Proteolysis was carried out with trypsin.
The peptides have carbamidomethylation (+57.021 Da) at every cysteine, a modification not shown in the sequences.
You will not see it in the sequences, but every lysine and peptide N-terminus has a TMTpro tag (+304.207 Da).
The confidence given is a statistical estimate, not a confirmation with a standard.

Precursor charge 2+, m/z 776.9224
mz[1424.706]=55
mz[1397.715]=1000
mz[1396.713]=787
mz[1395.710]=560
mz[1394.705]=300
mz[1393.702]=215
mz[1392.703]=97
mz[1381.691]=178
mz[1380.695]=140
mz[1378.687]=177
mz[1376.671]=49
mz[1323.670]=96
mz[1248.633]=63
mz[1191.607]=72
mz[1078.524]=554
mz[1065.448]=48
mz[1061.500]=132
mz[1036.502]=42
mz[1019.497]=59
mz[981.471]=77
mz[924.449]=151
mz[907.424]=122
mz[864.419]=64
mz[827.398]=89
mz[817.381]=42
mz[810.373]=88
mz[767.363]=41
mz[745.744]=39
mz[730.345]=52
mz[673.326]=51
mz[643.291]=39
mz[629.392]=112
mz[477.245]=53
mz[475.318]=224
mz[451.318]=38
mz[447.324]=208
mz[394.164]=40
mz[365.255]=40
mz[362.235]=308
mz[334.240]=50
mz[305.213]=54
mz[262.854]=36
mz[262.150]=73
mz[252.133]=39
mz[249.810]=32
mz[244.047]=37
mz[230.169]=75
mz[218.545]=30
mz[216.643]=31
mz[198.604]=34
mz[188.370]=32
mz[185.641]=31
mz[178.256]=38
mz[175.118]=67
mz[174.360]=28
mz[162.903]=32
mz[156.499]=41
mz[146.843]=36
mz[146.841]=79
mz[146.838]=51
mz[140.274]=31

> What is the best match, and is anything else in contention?
1) GLPGPPGPQGESR	secure

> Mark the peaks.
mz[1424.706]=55 [?]
mz[1397.715]=1000 [?]
mz[1396.713]=787 [?]
mz[1395.710]=560 [?]
mz[1394.705]=300 [?]
mz[1393.702]=215 [?]
mz[1392.703]=97 [?]
mz[1381.691]=178 [?]
mz[1380.695]=140 [?]
mz[1378.687]=177 [?]
mz[1376.671]=49 [?]
mz[1323.670]=96 [?]
mz[1248.633]=63 [?]
mz[1191.607]=72 [y12]
mz[1078.524]=554 [y11]
mz[1065.448]=48 [?]
mz[1061.500]=132 [y11-NH3]
mz[1036.502]=42 [?]
mz[1019.497]=59 [?]
mz[981.471]=77 [y10]
mz[924.449]=151 [y9]
mz[907.424]=122 [y9-NH3]
mz[864.419]=64 [?]
mz[827.398]=89 [y8]
mz[817.381]=42 [?]
mz[810.373]=88 [y8-NH3]
mz[767.363]=41 [?]
mz[745.744]=39 [?]
mz[730.345]=52 [y7]
mz[673.326]=51 [y6]
mz[643.291]=39 [?]
mz[629.392]=112 [b4]
mz[477.245]=53 [int. PPGPQ]
mz[475.318]=224 [b2]
mz[451.318]=38 [?]
mz[447.324]=208 [a2]
mz[394.164]=40 [?]
mz[365.255]=40 [?]
mz[362.235]=308 [b1]
mz[334.240]=50 [a1]
mz[305.213]=54 [tag ion]
mz[262.854]=36 [?]
mz[262.150]=73 [y2]
mz[252.133]=39 [int. PGP]
mz[249.810]=32 [?]
mz[244.047]=37 [?]
mz[230.169]=75 [?]
mz[218.545]=30 [?]
mz[216.643]=31 [?]
mz[198.604]=34 [?]
mz[188.370]=32 [?]
mz[185.641]=31 [?]
mz[178.256]=38 [?]
mz[175.118]=67 [y1]
mz[174.360]=28 [?]
mz[162.903]=32 [?]
mz[156.499]=41 [?]
mz[146.843]=36 [?]
mz[146.841]=79 [?]
mz[146.838]=51 [?]
mz[140.274]=31 [?]

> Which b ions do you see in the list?
b1, b2 and b4.

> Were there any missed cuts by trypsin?
Missed cleavages: none.

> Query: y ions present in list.
y1, y2, y6, y7, y8, y9, y10, y11 and y12.

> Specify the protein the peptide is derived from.
Collagen alpha-1(XII) chain (COL12A1, Q99715), residues 2998 to 3010.